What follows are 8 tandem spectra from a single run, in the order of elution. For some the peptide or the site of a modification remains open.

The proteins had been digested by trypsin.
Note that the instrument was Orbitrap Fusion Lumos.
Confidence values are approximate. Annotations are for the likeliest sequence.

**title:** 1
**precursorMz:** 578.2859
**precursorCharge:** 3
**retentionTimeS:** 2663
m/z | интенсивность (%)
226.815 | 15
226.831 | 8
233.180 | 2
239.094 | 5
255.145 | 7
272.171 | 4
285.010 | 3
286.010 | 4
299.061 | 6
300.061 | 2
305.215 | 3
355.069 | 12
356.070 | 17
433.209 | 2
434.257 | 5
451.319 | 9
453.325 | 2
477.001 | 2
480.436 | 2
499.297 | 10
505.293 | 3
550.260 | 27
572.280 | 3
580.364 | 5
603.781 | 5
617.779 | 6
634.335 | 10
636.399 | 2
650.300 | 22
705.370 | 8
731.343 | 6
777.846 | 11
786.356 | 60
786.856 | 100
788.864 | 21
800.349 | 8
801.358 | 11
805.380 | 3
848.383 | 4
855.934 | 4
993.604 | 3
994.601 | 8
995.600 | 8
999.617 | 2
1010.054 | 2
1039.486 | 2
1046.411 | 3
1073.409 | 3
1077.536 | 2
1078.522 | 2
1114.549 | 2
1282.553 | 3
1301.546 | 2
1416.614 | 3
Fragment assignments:
y2	272.17
y4	499.30
y7 2+	433.21
y9 2+	550.26
y11 2+	650.30
b1	434.26
b2	505.29
b3	634.34
b4	705.37
y2-NH3	255.15
y7-NH3	848.38
y11-NH3	1282.55
prec-H2O 3+	572.28
tag ion	305.22
Possible sequences:
* (+304.21)-EAEAYTNEVQPR with a sodium ion in place of a proton (+21.982 Da) (unlocalised): high

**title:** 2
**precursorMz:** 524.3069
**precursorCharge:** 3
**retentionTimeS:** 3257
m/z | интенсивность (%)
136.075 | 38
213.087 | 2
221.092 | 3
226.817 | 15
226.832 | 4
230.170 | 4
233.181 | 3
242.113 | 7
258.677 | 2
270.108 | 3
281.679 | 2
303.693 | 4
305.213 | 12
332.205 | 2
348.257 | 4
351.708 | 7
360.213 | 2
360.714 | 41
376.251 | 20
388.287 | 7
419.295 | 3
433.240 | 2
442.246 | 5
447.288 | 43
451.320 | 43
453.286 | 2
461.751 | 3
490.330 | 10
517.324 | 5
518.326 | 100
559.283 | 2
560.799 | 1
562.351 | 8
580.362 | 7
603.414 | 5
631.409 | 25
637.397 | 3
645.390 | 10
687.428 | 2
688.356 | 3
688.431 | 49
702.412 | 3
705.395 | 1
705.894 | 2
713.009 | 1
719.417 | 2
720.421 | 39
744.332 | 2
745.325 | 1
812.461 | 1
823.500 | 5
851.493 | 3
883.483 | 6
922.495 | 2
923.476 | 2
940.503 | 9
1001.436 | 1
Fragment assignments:
y1	451.32
y2	580.36
y3 2+	332.21
y4	720.42
y4 2+	360.71
y5	883.48
y5 2+	442.25
y6	940.50
b1	376.25
b2	447.29
b3	518.33
b4	631.41
b5	688.43
b6	851.49
y2-H2O	562.35
y2-H2O 2+	281.68
y3-H2O	645.39
y4-H2O	702.41
y4-H2O 2+	351.71
y5-H2O 2+	433.24
y6-H2O	922.50
y6-NH3	923.48
y6-H2O 2+	461.75
a1	348.26
a2	419.30
a3	490.33
a4	603.41
a6	823.50
int. T(-18.01)E	213.09
int. GY	221.09
int. GT(-18.01)E	270.11
Y immonium	136.08
tag ion	305.21
Possible sequences:
* (+304.21)-AAALGYGT(-18.01)EK(+304.21): high
* (+304.21)-AAALGYGTE(-18.01)K(+304.21): very low
PTMs: a TMTpro tag on the N-terminus, dehydration on T8 and a TMTpro tag on K10; Molecular formula: C59[13C]14H117N13[15N]4O20

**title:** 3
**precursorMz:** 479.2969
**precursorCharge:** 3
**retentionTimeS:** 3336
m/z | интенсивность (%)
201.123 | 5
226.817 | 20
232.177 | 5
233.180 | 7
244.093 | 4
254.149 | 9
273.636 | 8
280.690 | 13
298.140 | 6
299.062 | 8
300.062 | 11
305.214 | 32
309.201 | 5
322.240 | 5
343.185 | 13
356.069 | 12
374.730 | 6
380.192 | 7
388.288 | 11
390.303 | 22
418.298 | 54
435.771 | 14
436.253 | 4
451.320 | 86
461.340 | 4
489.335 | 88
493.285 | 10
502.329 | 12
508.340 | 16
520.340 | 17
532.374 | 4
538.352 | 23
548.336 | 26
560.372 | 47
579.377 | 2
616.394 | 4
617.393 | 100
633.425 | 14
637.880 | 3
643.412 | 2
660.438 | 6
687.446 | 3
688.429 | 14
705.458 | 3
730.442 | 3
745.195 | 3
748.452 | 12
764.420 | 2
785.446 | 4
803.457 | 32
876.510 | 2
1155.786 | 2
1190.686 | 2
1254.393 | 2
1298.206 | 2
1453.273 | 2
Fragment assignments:
y1	451.32
y2	520.34
y3	633.43
y4	748.45
y4 2+	374.73
y6	876.51
b1	418.30
b2	489.34
b3	560.37
b4	617.39
b5	688.43
b6	803.46
y2-H2O	502.33
y3-NH3	616.39
y4-H2O	730.44
b6-H2O	785.45
a1	390.30
a2	461.34
a3	532.37
a5	660.44
int. GAD	244.09
int. DIS(-18.01)	298.14
tag ion	305.21
Possible sequences:
* (+304.21)-IAAGADIS(-18.01)K(+304.21): high
PTMs: a TMTpro tag on the N-terminus, dehydration on S8 and a TMTpro tag on K9; Molecular formula: C52[13C]14H112N12[15N]4O18; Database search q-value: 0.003

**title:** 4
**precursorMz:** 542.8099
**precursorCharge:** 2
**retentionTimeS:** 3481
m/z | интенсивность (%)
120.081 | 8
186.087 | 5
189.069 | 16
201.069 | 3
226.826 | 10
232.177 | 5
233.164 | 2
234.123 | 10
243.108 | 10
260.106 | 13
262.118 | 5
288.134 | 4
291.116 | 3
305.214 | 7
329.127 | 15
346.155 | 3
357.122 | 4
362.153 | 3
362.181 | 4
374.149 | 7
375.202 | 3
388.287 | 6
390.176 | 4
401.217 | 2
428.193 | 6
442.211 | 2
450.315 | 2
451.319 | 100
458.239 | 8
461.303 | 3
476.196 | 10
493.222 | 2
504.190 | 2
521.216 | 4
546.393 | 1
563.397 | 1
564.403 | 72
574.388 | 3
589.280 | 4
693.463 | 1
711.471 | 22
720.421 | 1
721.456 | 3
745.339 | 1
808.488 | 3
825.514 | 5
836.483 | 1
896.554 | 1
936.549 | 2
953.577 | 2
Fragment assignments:
y1	451.32
y2	564.40
y3	711.47
y4	825.51
y5	896.55
y6	953.58
b2	189.07
b3	260.11
b4	374.15
b5	521.22
y2-H2O	546.39
y3-H2O	693.46
y4-NH3	808.49
y6-NH3	936.55
b4-NH3	357.12
b5-NH3	504.19
a4	346.16
a5	493.22
int. AN	186.09
int. NF-CO	234.12
int. GAN	243.11
int. NF	262.12
int. NFL	375.20
int. GANF	390.18
F immonium	120.08
tag ion	305.21
Possible sequences:
* MGANFLK(+304.21): very high
PTMs: a TMTpro tag on K7; Molecular formula: C43[13C]7H82N10[15N]2O12S; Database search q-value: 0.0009

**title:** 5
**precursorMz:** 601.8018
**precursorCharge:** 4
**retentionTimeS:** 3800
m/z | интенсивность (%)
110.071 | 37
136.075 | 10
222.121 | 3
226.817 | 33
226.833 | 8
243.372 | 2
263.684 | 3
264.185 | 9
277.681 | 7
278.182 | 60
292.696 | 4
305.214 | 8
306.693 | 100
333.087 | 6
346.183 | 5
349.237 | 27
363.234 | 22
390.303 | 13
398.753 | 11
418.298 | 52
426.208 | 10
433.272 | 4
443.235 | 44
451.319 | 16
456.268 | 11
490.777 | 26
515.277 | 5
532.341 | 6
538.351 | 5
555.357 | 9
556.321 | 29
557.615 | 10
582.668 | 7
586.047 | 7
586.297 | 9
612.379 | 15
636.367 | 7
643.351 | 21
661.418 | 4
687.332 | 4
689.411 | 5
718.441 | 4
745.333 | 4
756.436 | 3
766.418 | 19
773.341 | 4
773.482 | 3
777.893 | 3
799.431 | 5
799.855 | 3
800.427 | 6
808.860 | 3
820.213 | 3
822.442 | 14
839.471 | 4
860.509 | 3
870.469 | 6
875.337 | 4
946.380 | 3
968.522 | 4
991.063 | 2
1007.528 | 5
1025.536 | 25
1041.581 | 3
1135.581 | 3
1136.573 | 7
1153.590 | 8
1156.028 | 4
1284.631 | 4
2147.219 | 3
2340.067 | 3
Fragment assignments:
y3	346.18
y4	443.24
y4 2+	222.12
y5	556.32
y6	643.35
y7	756.44
b1	418.30
b2	555.36
b2 2+	278.18
b3	612.38
b3 2+	306.69
b4 2+	363.23
b5 2+	398.75
b6 2+	456.27
y4-NH3	426.21
a1	390.30
H immonium	110.07
tag ion	305.21
Possible sequences:
* (+304.21)-IHGLADC(+57.02)MQGEMISLPGNR selected as M+1: very high
PTMs: a TMTpro tag on the N-terminus and carbamidomethylation on C7; Molecular formula: C94[13C]7H168N28[15N]2O31S3; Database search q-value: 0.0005

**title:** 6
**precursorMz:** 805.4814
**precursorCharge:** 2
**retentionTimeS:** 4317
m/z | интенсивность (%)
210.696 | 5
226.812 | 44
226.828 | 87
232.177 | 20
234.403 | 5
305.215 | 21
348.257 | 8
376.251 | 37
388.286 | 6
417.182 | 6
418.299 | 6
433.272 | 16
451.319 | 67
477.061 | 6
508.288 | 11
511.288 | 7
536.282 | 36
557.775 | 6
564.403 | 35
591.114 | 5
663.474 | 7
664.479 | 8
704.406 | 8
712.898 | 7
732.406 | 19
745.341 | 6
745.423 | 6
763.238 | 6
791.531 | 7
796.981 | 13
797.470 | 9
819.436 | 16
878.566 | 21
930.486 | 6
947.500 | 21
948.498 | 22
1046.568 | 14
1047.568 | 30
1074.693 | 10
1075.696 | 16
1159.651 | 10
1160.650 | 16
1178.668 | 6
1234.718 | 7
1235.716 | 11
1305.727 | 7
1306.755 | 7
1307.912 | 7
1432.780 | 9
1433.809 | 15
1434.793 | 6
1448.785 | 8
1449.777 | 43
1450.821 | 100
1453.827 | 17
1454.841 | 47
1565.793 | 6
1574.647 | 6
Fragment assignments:
y1	451.32
y2	564.40
y3	663.47
y4	791.53
y5	878.57
y7	1074.69
y9	1234.72
b1	376.25
b2	433.27
b3	536.28
b5	732.41
b6	819.44
b7	947.50
b8	1046.57
b9	1159.65
a1	348.26
a3	508.29
a5	704.41
prec-NH3 2+	796.98
int. PVSQV	511.29
tag ion	305.22
b7 iso1	948.50
Possible sequences:
* (+304.21)-AGCPVSQVLK(+304.21): very high
PTMs: a TMTpro tag on the N-terminus and a TMTpro tag on K10; Molecular formula: C59[13C]14H126N14[15N]4O19S; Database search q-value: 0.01

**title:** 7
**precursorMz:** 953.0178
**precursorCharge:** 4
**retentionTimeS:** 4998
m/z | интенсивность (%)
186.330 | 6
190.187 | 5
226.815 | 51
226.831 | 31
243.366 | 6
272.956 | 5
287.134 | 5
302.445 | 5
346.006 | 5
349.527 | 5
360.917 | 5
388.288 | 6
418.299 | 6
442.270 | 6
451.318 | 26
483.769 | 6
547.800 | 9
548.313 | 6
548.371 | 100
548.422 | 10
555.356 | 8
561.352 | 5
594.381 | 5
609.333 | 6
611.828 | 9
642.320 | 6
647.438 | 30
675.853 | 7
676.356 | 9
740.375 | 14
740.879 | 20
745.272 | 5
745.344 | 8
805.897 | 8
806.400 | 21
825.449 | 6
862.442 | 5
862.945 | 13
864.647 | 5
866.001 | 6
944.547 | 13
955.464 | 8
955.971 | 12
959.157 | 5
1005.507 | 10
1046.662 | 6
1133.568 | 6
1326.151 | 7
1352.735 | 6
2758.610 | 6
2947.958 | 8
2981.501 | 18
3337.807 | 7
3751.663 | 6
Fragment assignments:
y1	451.32
y2	548.37
y3	647.44
y7	1046.66
b1	442.27
b2	555.36
b7 2+	483.77
b8 2+	547.80
b9 2+	611.83
b10 2+	675.85
b11 2+	740.38
b12 2+	805.90
b13 2+	862.44
b15 2+	955.46
int. AQS	287.13
b10 2+ iso1	676.36
b11 2+ iso1	740.88
b15 2+ iso1	955.97
Possible sequences:
* (+304.21)-HIGPDAAQQQEMLN(+0.98)AVGAQSLNALTGQIVPK(+304.21): low
* (+304.21)-HIGPDAAQQQEMLNAVGAQSLN(+0.98)ALTGQIVPK(+304.21): very low
* (+304.21)-HIGPDAAQQQEMLNAVGAQ(+0.98)SLNALTGQIVPK(+304.21): very low

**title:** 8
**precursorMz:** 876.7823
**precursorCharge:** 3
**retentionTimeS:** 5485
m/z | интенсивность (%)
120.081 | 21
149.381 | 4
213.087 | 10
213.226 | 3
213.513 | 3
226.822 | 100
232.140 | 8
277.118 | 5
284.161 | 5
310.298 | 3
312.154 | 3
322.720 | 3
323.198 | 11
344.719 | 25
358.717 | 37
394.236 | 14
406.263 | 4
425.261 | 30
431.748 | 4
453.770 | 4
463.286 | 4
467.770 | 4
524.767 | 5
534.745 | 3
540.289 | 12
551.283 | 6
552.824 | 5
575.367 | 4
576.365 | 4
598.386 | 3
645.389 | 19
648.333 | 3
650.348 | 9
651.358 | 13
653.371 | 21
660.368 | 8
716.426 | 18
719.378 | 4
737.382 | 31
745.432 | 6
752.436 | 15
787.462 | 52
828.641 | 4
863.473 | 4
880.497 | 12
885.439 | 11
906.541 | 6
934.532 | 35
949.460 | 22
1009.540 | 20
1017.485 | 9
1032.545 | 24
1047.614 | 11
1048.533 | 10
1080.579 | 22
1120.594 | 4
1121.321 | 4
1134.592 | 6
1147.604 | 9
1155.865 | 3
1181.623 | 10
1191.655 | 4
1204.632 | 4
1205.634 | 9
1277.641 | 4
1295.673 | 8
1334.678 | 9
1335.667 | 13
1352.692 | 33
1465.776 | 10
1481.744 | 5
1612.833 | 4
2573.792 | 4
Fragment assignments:
y2	232.14
y9	1032.55
y11	1204.63
b2	551.28
b3	650.35
b4	737.38
b6	949.46
b7	1048.53
b8	1147.60
b4-H2O	719.38
F immonium	120.08
b3 iso1	651.36
y11 iso1	1205.63
Possible sequences:
* (+304.21)-MDVSPDVVFEATPNLFTLDGR selected as M+1: high
PTMs: a TMTpro tag on the N-terminus; Molecular formula: C111[13C]7H184N26[15N]2O37S; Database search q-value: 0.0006